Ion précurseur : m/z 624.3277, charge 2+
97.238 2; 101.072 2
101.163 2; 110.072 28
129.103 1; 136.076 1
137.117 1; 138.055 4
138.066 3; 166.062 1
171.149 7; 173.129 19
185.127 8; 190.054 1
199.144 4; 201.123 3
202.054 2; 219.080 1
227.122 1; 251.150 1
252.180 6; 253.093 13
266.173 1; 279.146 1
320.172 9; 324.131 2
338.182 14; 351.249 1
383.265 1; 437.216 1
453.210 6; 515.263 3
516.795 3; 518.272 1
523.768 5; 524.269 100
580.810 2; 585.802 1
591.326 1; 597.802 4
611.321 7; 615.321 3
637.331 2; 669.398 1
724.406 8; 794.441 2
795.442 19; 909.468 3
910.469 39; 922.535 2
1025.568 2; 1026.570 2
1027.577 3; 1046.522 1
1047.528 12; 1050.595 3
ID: SIHDAIC(nem)VVR(+10) (50%) or SLHDALC(nem)VVR(+10) (50%)
I/L variants: identical fragment masses.
Measured neutral mass: 1246.641 Da
What each peak is, taking the likeliest candidate:
| m/z | ion |
|---|---|
| 524.27 | y8²⁺ |
| 910.47 | y7 |
| 110.07 | immonium H |
| 173.13 | a2 |
| 795.44 | y6 |
| 338.18 | b3 |
| 253.09 | int. HD |
| 1047.53 | y8 |
| 320.17 | b3-H2O |
| 724.41 | y5 |
| 185.13 | y1 |
| 171.15 | int. VV-CO |
| 611.32 | y4 |
| 453.21 | b4 |
| 199.14 | int. VV |
| 201.12 | b2 |
| 615.32 | precursor-H2O²⁺ |
| 515.26 | y8-H2O²⁺ |
| 324.13 | int. HDA |
| 580.81 | y9²⁺ |
| 637.33 | b6 |
| 251.15 | int. IH |
| 383.27 | y3 |
| 437.22 | int. IHDA |

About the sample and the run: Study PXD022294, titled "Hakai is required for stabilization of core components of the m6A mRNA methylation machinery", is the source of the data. Organism: Drosophila melanogaster. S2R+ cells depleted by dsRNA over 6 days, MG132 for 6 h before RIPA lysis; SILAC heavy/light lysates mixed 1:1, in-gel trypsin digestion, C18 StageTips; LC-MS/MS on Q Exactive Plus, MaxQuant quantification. Experimental condition: strain: S2R+; material: cells; silac mix: Hakai knockdown (heavy) vs lacZ control knockdown (light), forward. Proteolytic enzyme: trypsin. Fragmentation by HCD; spectra measured on Q Exactive Plus.